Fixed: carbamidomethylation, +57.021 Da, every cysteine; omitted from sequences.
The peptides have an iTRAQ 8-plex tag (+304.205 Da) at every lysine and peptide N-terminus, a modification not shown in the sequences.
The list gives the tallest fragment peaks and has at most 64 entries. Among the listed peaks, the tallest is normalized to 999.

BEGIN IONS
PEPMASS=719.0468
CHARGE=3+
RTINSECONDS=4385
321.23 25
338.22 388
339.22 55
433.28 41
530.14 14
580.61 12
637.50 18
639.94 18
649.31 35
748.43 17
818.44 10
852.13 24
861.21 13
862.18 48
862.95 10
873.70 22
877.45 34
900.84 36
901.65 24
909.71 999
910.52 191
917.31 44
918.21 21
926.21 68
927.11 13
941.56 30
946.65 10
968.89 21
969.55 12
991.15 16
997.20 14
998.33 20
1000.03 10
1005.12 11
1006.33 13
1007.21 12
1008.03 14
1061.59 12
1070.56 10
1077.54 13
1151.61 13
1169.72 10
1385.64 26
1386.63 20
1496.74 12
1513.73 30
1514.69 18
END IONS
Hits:
1. QSEVESIQEVLRDYR, 0.99
Intensity explained: 64%
Bonds covered: 6 of 14
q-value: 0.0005
Protein match: Microtubule-actin cross-linking factor 1 (Macf1, D3ZHV2)
Neutral mass: 2154.119 Da
Order taken from the database: S2-E3, V4-E5, S6-I7, Q8-R12, Y14-R15
Labelled peaks:
321.23 → y2-NH3
338.22 → y2
433.28 → b1
649.31 → b3
852.13 → b12^2+
862.18 → y14^2+
877.45 → b5
909.71 → b13^2+
1077.54 → b7

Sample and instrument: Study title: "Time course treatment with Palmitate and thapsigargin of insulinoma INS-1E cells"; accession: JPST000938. In terms of species, the sample is from Rattus rattus. Experimental condition: material: INS-1E insulinoma cells; strain: INS-1E. Protease: trypsin. Instrument used: LTQ Orbitrap Velos. Fragmentation used: CID. Fragment m/z values are accurate only to about 0.5.